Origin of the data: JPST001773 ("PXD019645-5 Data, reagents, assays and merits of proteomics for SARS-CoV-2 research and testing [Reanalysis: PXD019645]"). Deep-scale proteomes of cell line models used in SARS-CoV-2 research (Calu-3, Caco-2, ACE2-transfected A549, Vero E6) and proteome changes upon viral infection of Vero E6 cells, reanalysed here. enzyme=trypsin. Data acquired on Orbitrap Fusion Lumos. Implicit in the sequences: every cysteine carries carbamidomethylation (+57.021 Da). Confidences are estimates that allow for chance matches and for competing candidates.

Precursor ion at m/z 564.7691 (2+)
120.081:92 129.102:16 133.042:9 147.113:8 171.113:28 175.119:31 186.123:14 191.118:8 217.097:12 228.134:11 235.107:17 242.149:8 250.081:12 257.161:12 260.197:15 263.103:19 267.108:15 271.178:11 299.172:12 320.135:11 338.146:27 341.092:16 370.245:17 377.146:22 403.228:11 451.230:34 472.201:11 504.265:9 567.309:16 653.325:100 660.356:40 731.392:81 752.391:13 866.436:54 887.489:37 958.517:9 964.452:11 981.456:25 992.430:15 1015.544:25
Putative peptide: FDNVSYLDR
P(correct): 0.99
Close rivals: none found
Modifications: none; Theoretical neutral mass: 1127.5247 Da; Mass error: -1.0 ppm; Cleavages seen: 6 of 8; Neutral mass: 1127.524 Da
Labelled peaks:
120.081  immonium F
175.119  y1
235.107  a2
263.103  b2
377.146  b3
403.228  y3
653.325  y5
752.391  y6
866.436  y7
981.456  y8
Likely also present: LGAGVAGVEDIK/2 at m/z 564.82, with y1 147.113, b2 171.113, b3 242.149, y2 260.197, b4 299.172, y4 504.265, y6 660.356, y7 731.392, y9 887.489, y10 958.517, y11 1015.544